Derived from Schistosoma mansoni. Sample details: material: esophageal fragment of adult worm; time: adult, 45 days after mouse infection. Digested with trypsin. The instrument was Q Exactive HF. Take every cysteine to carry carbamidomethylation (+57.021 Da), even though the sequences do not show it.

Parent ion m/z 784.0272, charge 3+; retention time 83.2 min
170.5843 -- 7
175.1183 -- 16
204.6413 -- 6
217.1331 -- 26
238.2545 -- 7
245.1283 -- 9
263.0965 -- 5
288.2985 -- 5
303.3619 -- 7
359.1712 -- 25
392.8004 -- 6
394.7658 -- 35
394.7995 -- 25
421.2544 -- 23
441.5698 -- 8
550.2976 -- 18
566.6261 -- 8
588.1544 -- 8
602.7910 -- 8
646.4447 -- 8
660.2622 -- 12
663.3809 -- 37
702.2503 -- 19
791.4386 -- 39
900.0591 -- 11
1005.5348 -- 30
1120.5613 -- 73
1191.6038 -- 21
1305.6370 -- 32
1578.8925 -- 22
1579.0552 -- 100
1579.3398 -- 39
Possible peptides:
1. DDNGNWVPFNADDVQLEFVR (99%)
Molecular formula: C104H148N28O35 | Error: -2.7 ppm | Backbone bonds with an ion: 10 of 19 | Source protein: Dolichyl-diphosphooligosaccharide--protein glycosyltransferase 48 kDa subunit (G4V7R9) | Taxon: Schistosoma mansoni | Residues whose order the peaks leave open: D1-W6, V7-F9, D13-V14, F18-V19
Interpreted peaks: 175.1183: y1+, 421.2544: y3+, 550.2976: y4+, 663.3809: y5+, 791.4386: y6+, 1005.5348: y8+, 1120.5613: y9+, 1191.6038: y10+, 1305.6370: y11+, 702.2503: b6+, 217.1331: internal-PF-CO, 245.1283: internal-PF, 359.1712: internal-PFN, 660.2622: internal-PFNADD